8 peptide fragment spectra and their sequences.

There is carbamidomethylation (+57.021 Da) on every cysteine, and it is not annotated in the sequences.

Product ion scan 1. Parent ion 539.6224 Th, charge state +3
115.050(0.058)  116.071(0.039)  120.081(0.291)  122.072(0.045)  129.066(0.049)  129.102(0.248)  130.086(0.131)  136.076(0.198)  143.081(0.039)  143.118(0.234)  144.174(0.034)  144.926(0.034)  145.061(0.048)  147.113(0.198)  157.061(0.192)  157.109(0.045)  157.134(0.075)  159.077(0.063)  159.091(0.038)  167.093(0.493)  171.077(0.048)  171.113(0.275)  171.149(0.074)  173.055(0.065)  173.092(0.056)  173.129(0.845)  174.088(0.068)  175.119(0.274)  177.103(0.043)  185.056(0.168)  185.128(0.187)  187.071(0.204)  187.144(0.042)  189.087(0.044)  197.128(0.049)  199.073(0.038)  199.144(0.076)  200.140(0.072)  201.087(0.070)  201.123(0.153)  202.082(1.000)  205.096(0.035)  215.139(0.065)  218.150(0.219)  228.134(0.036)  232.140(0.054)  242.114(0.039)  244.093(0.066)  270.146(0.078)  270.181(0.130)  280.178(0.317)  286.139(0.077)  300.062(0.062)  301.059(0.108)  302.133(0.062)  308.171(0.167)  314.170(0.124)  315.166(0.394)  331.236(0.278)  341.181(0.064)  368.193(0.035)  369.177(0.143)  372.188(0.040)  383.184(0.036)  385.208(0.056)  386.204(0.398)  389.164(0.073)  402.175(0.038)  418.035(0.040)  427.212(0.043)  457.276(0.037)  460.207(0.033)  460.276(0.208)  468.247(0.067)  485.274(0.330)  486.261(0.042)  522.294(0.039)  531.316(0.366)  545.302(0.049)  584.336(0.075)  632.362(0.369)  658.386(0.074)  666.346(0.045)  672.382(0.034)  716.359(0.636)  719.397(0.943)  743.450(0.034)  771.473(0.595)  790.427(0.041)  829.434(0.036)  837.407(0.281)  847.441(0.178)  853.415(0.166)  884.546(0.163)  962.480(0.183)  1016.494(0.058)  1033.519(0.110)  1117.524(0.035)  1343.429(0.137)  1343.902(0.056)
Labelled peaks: 147.113 -> y1 +K, 218.150 -> y2 +A, 331.236 -> y3 +L, 460.276 -> y4 +E, 531.316 -> y5 +A, 632.362 -> y6 +T, 719.397 -> y7 +S, 790.427 -> y8 +A, 962.480 -> y10 +DG, 1033.519 -> y11 +A, 202.082 -> b2 +SN, 315.166 -> b3 +I, 386.204 -> b4 +A, 485.274 -> b5 +V, 584.336 -> b6 +V, 129.102 -> y1-H2O, 130.086 -> y1-NH3, 200.140 -> y2-H2O, 201.123 -> y2-NH3, 308.171 -> y6-NH3++, 829.434 -> y9-H2O, 1016.494 -> y11-NH3, 185.056 -> b2-NH3, 368.193 -> b4-H2O, 369.177 -> b4-NH3, 468.247 -> b5-NH3, 174.088 -> a2, 457.276 -> a5, 129.066 -> internal-GA, 143.118 -> internal-AV-CO, 145.061 -> internal-DG-CO, 157.134 -> internal-IA-CO, 159.077 -> internal-AS, 171.077 -> internal-ST-H2O, 171.113 -> internal-AV, 171.149 -> internal-VV-CO, 173.055 -> internal-DG, 173.092 -> internal-TA, 185.128 -> internal-IA, 187.071 -> internal-AD, 189.087 -> internal-ST, 199.144 -> internal-VV, 201.087 -> internal-AE, 228.134 -> internal-NI, 244.093 -> internal-ADG, 270.181 -> internal-AVV, 286.139 -> internal-VAD, 302.133 -> internal-TAE, 314.170 -> internal-AEL, 385.208 -> internal-VVAD, 389.164 -> internal-STAE
Sequences that fit:
  SNIAVVADGASTAELAK - firm, 99%
Error: +2.3 ppm | Protein: Cytochrome b-c1 complex subunit 2, mitochondrial (BJF96_g4910, A0A2J8D2Q4) | Location: 217-233 | Precursor neutral mass: 1615.845 Da | Residues whose order the peaks leave open: S1-N2, D8-G9

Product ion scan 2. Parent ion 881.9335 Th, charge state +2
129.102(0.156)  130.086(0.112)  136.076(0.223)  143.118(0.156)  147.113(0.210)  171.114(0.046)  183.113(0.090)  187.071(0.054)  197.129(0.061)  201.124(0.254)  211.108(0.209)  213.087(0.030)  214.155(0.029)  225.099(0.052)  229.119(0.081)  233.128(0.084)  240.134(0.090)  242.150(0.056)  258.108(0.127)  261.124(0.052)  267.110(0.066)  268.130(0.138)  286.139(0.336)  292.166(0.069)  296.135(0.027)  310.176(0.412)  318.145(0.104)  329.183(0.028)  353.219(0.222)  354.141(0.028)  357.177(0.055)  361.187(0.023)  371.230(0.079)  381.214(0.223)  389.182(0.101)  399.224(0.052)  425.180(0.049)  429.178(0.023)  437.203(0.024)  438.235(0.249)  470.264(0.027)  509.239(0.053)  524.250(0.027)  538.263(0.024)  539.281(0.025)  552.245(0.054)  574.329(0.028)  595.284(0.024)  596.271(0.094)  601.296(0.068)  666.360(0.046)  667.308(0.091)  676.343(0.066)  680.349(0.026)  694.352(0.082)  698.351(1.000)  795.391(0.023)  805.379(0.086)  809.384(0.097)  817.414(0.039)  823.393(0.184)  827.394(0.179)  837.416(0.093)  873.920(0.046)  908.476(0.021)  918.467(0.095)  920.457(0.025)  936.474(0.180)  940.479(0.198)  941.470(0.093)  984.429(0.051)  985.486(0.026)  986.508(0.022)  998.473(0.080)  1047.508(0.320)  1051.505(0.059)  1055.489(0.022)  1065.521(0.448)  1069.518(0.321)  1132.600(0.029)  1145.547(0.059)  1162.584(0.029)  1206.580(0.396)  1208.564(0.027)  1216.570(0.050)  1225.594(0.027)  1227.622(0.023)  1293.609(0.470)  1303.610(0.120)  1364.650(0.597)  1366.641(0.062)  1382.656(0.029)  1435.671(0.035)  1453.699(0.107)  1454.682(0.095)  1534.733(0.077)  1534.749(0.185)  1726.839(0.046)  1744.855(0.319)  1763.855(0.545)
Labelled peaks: 147.113 -> y1 +K, 310.176 -> y2 +Y, 381.214 -> y3 +A, 438.235 -> y4 +G, 601.296 -> y5 +Y, 698.351 -> y6 +P, 827.394 -> y7 +E, 940.479 -> y8 +L, 1069.518 -> y9 +E, 1206.580 -> y10 +H, 1293.609 -> y11 +S, 1364.650 -> y12 +A, 1534.749 -> y14 +GI, 817.414 -> y15++ +V, 229.119 -> b2 +EV, 286.139 -> b3 +G, 399.224 -> b4 +I, 470.264 -> b5 +A, 694.352 -> b7 +SH, 823.393 -> b8 +E, 936.474 -> b9 +L, 1065.521 -> b10 +E, 1162.584 -> b11 +P, 1382.656 -> b13 +YG, 1453.699 -> b14 +A, 129.102 -> y1-H2O, 130.086 -> y1-NH3, 292.166 -> y2-H2O, 809.384 -> y7-H2O, 1051.505 -> y9-H2O, 595.284 -> y10-NH3++, 211.108 -> b2-H2O, 268.130 -> b3-H2O, 539.281 -> b6-H2O, 676.343 -> b7-H2O, 805.379 -> b8-H2O, 918.467 -> b9-H2O, 1047.508 -> b10-H2O, 201.124 -> a2, 371.230 -> a4, 666.360 -> a7, 143.118 -> internal-GI-CO, 171.114 -> internal-GI, 225.099 -> internal-SH, 233.128 -> internal-PY-CO, 242.150 -> internal-GIA, 261.124 -> internal-PY, 267.110 -> internal-HE, 296.135 -> internal-ASH, 318.145 -> internal-PYG, 329.183 -> internal-GIAS, 354.141 -> internal-SHE, 389.182 -> internal-PYGA, 425.180 -> internal-ASHE, 509.239 -> internal-HELE, 552.245 -> internal-PYGAY, 136.076 -> Imm-Y
Sequences that fit:
  EVGIASHELEPYGAYK - firm, 99%
Error: -2.8 ppm | Precursor neutral mass: 1761.852 Da | Residues whose order the peaks leave open: none

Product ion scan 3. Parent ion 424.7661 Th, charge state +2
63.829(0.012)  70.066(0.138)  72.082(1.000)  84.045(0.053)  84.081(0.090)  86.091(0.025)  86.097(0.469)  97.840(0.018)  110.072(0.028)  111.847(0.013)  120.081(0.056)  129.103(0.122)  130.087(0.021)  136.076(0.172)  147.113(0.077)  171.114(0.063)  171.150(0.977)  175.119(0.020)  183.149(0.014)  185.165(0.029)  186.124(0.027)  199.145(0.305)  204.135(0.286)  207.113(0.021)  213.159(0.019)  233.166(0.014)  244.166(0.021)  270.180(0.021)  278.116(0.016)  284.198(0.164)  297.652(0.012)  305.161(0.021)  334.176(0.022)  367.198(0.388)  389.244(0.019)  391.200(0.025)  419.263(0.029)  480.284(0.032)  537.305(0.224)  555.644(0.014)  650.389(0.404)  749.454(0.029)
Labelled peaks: 147.113 -> y1 +K, 204.135 -> y2 +G, 367.198 -> y3 +Y, 480.284 -> y4 +L, 537.305 -> y5 +G, 650.389 -> y6 +L, 749.454 -> y7 +V, 199.145 -> b2 +VV, 129.103 -> y1-H2O, 130.087 -> y1-NH3, 186.124 -> y2-H2O, 171.150 -> a2, 171.114 -> internal-LG, 185.165 -> internal-VL-CO, 213.159 -> internal-VL, 270.180 -> internal-VLG, 284.198 -> internal-LGL, 334.176 -> internal-GLY, 391.200 -> internal-GLYG, 72.082 -> Imm-V, 84.081 -> Imm-K-NH3, 86.097 -> Imm-L/I, 136.076 -> Imm-Y
Sequences that fit:
  VVLGLYGK - firm, 99%
Error: +1.1 ppm | Precursor neutral mass: 847.518 Da | Residues whose order the peaks leave open: none

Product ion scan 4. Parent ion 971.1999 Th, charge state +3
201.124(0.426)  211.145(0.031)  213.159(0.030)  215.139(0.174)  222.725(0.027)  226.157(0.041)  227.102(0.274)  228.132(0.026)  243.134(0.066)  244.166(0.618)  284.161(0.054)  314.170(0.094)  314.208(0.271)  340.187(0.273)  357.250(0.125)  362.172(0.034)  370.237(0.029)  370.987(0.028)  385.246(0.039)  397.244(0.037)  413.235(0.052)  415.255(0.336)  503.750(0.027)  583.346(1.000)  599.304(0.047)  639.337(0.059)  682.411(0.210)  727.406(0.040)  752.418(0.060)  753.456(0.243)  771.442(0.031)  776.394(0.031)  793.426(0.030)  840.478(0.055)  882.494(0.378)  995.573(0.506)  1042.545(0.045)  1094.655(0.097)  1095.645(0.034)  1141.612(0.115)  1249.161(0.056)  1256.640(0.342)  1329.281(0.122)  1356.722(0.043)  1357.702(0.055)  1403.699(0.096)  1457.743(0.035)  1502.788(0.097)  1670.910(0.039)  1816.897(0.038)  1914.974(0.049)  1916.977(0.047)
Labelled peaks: 244.166 -> y2 +PK, 357.250 -> y3 +I, 583.346 -> y5 +PE, 682.411 -> y6 +V, 753.456 -> y7 +A, 882.494 -> y8 +E, 995.573 -> y9 +I, 1094.655 -> y10 +V, 1356.722 -> y12 +DF, 1249.161 -> y23++, 201.124 -> b2 +SL, 314.208 -> b3 +L, 415.255 -> b4 +T, 1670.910 -> b16, 226.157 -> y2-H2O, 397.244 -> b4-H2O, 211.145 -> internal-IP, 213.159 -> internal-VI, 215.139 -> internal-LT, 227.102 -> internal-PE, 243.134 -> internal-IE, 284.161 -> internal-PVS, 314.170 -> internal-IEA, 340.187 -> internal-PEI, 362.172 -> internal-VDF, 599.304 -> internal-PVSSLD
Sequences that fit:
  SLLTPVSSLDKLSDVDFVIEAVPEIPK - firm, 99%
Error: -2.2 ppm | Precursor neutral mass: 2910.578 Da | Residues whose order the peaks leave open: S1-L2, P5-V15, P23-E24, P26-K27

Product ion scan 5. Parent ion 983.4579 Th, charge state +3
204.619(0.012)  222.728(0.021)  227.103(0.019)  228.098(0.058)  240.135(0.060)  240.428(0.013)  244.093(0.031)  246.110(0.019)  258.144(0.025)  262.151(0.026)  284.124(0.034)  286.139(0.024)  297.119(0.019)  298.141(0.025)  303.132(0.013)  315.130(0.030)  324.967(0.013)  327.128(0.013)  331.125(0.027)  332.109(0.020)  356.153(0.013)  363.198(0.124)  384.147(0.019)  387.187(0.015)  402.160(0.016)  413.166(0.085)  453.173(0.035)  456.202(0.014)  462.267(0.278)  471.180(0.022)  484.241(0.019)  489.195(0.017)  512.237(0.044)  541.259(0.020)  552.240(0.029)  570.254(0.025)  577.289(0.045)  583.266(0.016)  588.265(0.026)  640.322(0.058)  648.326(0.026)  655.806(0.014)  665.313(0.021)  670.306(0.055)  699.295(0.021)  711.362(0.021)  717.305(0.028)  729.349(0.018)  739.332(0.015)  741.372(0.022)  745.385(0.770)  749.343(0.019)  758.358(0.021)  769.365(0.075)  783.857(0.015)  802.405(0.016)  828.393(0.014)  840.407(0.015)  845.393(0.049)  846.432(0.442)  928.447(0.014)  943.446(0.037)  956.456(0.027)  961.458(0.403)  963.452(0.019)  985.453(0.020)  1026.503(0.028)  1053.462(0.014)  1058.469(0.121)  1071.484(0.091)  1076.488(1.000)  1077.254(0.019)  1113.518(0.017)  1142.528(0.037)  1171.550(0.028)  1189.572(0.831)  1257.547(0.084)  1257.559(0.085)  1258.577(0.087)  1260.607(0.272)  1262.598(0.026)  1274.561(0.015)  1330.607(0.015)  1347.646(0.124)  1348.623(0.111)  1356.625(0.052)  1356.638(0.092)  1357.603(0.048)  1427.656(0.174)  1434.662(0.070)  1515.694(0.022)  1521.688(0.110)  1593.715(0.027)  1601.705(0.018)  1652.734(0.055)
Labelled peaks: 262.151 -> y2 +SR, 363.198 -> y3 +T, 462.267 -> y4 +V, 577.289 -> y5 +D, 648.326 -> y6 +A, 745.385 -> y7 +P, 846.432 -> y8 +T, 961.458 -> y9 +D, 1076.488 -> y10 +D, 1189.572 -> y11 +I, 1260.607 -> y12 +A, 1347.646 -> y13 +S, 1434.662 -> y14 +S, 1521.688 -> y15 +S, 244.093 -> b3 +GEG, 331.125 -> b4 +S, 402.160 -> b5 +A, 489.195 -> b6 +S, 588.265 -> b7 +V, 717.305 -> b8 +E, 845.393 -> b9 +K, 1071.484 -> b11 +PE, 1142.528 -> b12 +A, 1257.559 -> b13 +D, 1356.625 -> b14 +V, 1427.656 -> b15 +A, 1601.705 -> b17 +SS, 943.446 -> y9-H2O, 1058.469 -> y10-H2O, 1171.550 -> y11-H2O, 1330.607 -> y13-NH3, 665.313 -> y13-H2O++, 384.147 -> b5-H2O, 471.180 -> b6-H2O, 570.254 -> b7-H2O, 699.295 -> b8-H2O, 670.306 -> b14-NH3++, 749.343 -> b16-NH3++, 928.447 -> b20-NH3++, 985.453 -> b21-H2O++, 303.132 -> a4, 227.103 -> internal-PE, 228.098 -> internal-SAS-H2O, 240.135 -> internal-EK-H2O, 246.110 -> internal-SAS, 258.144 -> internal-EK, 284.124 -> internal-PAD, 286.139 -> internal-ADV, 298.141 -> internal-PEA, 332.109 -> internal-DDT, 387.187 -> internal-ASVE, 413.166 -> internal-PEAD, 484.241 -> internal-EKPE, 512.237 -> internal-PEADV
Sequences that fit:
  GEGSASVEKPEADVASSSAIDDTPADVTSR - firm, 99%
Error: -0.4 ppm | Precursor neutral mass: 2947.352 Da | Residues whose order the peaks leave open: G1-G3, P10-E11, S29-R30

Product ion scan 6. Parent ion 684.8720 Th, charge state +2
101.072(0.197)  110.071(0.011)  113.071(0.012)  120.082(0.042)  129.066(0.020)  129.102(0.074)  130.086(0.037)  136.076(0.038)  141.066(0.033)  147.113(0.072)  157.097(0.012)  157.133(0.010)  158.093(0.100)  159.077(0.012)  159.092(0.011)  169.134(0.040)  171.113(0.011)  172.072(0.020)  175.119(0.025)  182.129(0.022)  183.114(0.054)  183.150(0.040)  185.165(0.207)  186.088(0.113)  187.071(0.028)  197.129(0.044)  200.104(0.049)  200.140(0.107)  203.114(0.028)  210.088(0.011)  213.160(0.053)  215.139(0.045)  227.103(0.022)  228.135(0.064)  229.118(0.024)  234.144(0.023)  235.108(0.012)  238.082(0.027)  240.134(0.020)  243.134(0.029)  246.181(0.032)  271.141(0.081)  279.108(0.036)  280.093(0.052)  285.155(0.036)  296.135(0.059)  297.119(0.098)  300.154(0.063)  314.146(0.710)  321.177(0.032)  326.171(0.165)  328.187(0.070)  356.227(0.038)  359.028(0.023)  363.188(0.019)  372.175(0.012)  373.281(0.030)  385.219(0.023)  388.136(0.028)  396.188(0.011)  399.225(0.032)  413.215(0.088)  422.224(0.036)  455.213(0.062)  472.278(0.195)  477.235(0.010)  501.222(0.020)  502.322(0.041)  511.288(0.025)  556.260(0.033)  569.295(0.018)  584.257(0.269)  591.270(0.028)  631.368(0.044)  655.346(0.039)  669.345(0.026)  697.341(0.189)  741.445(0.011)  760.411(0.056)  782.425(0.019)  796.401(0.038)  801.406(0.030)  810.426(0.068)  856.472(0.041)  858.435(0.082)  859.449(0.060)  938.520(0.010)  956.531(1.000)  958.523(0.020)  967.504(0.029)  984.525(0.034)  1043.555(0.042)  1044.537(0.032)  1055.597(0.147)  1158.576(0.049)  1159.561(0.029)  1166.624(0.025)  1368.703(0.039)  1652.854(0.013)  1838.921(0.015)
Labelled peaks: 147.113 -> y1 +K, 373.281 -> y3 +IL, 502.322 -> y4 +E, 631.368 -> y5 +E, 760.411 -> y6 +E, 956.531 -> y8 +PV, 1055.597 -> y9 +V, 186.088 -> b2 +NA, 314.146 -> b3 +Q, 413.215 -> b4 +V, 129.102 -> y1-H2O, 130.086 -> y1-NH3, 938.520 -> y8-H2O, 1166.624 -> y10-NH3, 296.135 -> b3-H2O, 297.119 -> b3-NH3, 396.188 -> b4-NH3, 158.093 -> a2, 385.219 -> a4, 169.134 -> internal-VP-CO, 197.129 -> internal-VP, 200.104 -> internal-AQ, 200.140 -> internal-QV-CO, 215.139 -> internal-EI-CO, 228.135 -> internal-QV, 229.118 -> internal-VE, 243.134 -> internal-EI, 326.171 -> internal-PVE, 372.175 -> internal-EEI, 388.136 -> internal-EEE, 455.213 -> internal-PVEE, 501.222 -> internal-EEEI, 584.257 -> internal-PVEEE, 697.341 -> internal-PVEEEI, 101.072 -> Imm-Q
Sequences that fit:
  NAQVPVEEEILK - firm, 99%
Error: -0.1 ppm | Protein: PCI domain-containing protein (BJF96_g5360, A0A2J8D104) | Location: 318-329 | Precursor neutral mass: 1367.729 Da | Residues whose order the peaks leave open: N1-A2, P5-V6

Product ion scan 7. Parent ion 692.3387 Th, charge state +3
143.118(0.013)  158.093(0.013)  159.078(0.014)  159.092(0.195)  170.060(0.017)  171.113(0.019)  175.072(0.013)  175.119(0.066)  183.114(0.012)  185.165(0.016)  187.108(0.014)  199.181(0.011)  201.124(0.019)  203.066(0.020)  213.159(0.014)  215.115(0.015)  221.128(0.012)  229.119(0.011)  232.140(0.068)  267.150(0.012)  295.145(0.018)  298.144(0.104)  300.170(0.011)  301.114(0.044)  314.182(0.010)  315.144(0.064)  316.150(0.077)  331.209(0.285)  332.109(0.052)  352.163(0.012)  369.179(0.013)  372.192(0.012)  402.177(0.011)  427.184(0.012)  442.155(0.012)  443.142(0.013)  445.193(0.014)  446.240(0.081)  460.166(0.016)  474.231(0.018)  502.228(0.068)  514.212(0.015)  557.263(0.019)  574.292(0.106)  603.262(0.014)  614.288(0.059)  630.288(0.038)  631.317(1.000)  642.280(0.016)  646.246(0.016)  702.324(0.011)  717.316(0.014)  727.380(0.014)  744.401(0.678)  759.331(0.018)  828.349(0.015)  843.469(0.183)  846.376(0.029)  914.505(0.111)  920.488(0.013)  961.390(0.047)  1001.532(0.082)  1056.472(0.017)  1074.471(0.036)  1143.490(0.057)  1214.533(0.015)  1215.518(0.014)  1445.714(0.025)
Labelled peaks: 175.119 -> y1 +R, 232.140 -> y2 +G, 331.209 -> y3 +V, 446.240 -> y4 +D, 574.292 -> y5 +Q, 631.317 -> y6 +G, 744.401 -> y7 +I, 843.469 -> y8 +V, 914.505 -> y9 +A, 1001.532 -> y10 +S, 1445.714 -> y14, 203.066 -> b2 +DS, 316.150 -> b3 +L, 502.228 -> b4 +W, 630.288 -> b5 +Q, 717.316 -> b6 +S, 961.390 -> b8 +ED, 1074.471 -> b9 +L, 158.093 -> y1-NH3, 215.115 -> y2-NH3, 314.182 -> y3-NH3, 557.263 -> y5-NH3, 614.288 -> y6-NH3, 727.380 -> y7-NH3, 298.144 -> b3-H2O, 828.349 -> b7-H2O, 1056.472 -> b9-H2O, 1143.490 -> b10-H2O, 1214.533 -> b11-H2O, 1215.518 -> b11-NH3, 175.072 -> a2, 474.231 -> a4, 143.118 -> internal-AV-CO, 159.078 -> internal-SA, 171.113 -> internal-AV, 183.114 -> internal-SL-H2O, 185.165 -> internal-VI-CO, 201.124 -> internal-SL, 213.159 -> internal-VI, 229.119 -> internal-DL, 300.170 -> internal-LW, 301.114 -> internal-GQD, 315.144 -> internal-WQ, 332.109 -> internal-SED, 402.177 -> internal-WQS, 445.193 -> internal-SEDL, 460.166 -> internal-QSED, 159.092 -> Imm-W
Sequences that fit:
  DSLWQSEDLSAVIGQDVGR - firm, 99%
Error: -1.2 ppm | Precursor neutral mass: 2073.994 Da | Residues whose order the peaks leave open: D1-S2, E7-D8

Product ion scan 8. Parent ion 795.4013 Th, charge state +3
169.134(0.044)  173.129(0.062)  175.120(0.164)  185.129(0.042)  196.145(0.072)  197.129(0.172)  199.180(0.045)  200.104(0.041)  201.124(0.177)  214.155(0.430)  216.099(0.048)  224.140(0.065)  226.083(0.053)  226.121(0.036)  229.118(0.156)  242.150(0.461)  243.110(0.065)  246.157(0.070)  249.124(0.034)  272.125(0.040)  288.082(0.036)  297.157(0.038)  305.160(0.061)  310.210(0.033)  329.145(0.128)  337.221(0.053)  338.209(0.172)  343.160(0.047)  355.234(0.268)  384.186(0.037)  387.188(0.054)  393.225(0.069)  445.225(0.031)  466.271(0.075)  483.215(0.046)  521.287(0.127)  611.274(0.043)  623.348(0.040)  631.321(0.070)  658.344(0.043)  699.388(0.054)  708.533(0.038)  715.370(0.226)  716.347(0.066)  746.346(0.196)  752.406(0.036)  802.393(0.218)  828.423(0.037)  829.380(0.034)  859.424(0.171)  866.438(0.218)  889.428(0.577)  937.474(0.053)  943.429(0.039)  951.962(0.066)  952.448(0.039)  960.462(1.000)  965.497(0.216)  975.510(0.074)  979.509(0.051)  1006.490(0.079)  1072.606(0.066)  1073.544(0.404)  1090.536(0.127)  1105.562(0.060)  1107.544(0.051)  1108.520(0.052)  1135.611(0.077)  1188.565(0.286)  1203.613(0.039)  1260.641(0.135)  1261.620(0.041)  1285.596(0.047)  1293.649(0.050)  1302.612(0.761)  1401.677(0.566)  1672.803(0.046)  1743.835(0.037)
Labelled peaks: 175.120 -> y1 +R, 246.157 -> y2 +A, 393.225 -> y3 +F, 521.287 -> y4 +Q, 658.344 -> y5 +H, 715.370 -> y6 +G, 802.393 -> y7 +S, 889.428 -> y8 +S, 445.225 -> y8++, 960.462 -> y9 +A, 1073.544 -> y10 +I, 1188.565 -> y11 +D, 1302.612 -> y12 +N, 1401.677 -> y13 +V, 1672.803 -> y16 +DGV, 1743.835 -> y17 +A, 242.150 -> b2 +QL, 355.234 -> b3 +L, 1105.562 -> b22++, 943.429 -> y9-NH3, 1285.596 -> y12-NH3, 1006.490 -> y20-H2O++, 224.140 -> b2-H2O, 337.221 -> b3-H2O, 338.209 -> b3-NH3, 466.271 -> b4-NH3, 623.348 -> b6-H2O, 866.438 -> b9-H2O, 965.497 -> b10-H2O, 1293.649 -> b13-H2O, 214.155 -> a2, 185.129 -> internal-IA, 200.104 -> internal-QA, 201.124 -> internal-DI-CO, 229.118 -> internal-DI, 272.125 -> internal-DGV, 329.145 -> internal-VND, 343.160 -> internal-NDI, 387.188 -> internal-DIAS
Sequences that fit:
  QLLQASADGVVNDIASSGHQFAR - firm, 99%
Error: -2.5 ppm | Protein: Presequence protease, mitochondrial (BJF96_g1288, A0A2J8DGR9) | Location: 700-722 | Precursor neutral mass: 2383.182 Da | Residues whose order the peaks leave open: Q1-L2, Q4-S6, D8-V10

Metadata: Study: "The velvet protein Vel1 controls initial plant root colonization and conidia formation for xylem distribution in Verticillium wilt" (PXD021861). organism=Verticillium dahliae JR2. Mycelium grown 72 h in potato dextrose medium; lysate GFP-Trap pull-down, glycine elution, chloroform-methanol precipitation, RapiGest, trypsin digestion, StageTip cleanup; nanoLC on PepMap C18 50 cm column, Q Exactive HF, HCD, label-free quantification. The digestion used trypsin. Run on Q Exactive HF. Multiply charged fragments may be listed at their singly charged m/z, since the data were charge-deconvoluted.